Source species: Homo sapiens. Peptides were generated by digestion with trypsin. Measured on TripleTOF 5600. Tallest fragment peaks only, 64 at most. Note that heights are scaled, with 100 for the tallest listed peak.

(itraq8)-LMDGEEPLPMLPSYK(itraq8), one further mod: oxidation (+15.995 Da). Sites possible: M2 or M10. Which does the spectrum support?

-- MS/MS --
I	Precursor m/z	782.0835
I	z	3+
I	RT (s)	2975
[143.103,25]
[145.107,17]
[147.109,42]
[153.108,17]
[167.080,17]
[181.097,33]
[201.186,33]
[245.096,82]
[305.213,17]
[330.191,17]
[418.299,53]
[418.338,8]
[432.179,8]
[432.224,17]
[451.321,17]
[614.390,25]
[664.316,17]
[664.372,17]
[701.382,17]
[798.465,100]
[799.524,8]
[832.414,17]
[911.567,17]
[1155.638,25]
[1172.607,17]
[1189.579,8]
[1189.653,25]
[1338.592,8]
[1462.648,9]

The modification is assigned to M10: (itraq8)-LMDGEEPLPM(ox)LPSYK(itraq8). There is a fit between b3 at 664.372 and y7 at 1155.638 and M10, and none between b3 at 664.372 and y7 at 1155.638 and M2.

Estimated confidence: 0.98
Fragment annotation:
* 305.213 = intact tag
* 418.299 = b1
* 451.321 = y1
* 614.390 = y2
* 664.372 = b3
* 798.465 = y4
* 832.414 = b5-H2O
* 911.567 = y5
* 1155.638 = y7